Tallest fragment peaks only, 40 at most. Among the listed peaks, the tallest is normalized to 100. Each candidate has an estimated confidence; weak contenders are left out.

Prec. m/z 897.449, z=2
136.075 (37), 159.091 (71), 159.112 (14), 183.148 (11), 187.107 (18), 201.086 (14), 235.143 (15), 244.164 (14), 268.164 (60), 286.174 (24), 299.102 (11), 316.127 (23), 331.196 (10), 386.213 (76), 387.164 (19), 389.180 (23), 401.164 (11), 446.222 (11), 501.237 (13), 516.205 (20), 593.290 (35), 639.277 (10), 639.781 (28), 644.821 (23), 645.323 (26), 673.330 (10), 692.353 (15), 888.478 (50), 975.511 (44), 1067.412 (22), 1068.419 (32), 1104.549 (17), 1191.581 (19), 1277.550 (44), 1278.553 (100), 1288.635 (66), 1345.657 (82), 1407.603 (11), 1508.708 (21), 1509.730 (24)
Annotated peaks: 244.164 -> y2 | 331.196 -> y3 | 446.222 -> y4 | 593.290 -> y5 | 692.353 -> y6 | 888.478 -> y8 | 975.511 -> y9 | 1104.549 -> y10 | 1191.581 -> y11 | 1288.635 -> y12 | 644.821 -> y12 2+ | 1345.657 -> y13 | 673.330 -> y13 2+ | 1508.708 -> y14 | 187.107 -> b2 | 286.174 -> b3 | 268.164 -> b3-H2O | 159.112 -> a2 | 401.164 -> internal PSES | 645.323 -> internal PVVFDS | 136.075 -> immonium Y
Candidate peptides:
- VSVYGPSESPVVFDSPK (0.99)
Protein: Protocadherin-like protein (LOC116305383, A0A6P8IZC5)
Protein positions: 970-986
Measured neutral mass: 1792.883 Da
Order taken from the database: V1-S2, P10-V11, P16-K17

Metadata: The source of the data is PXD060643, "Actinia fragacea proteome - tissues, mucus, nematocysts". Source species: Actinia fragacea. The sample: extract: SDT buffer protein extract, trypsin digest. Proteins were subjected to digestion with trypsin. MS instrument: Q Exactive HF.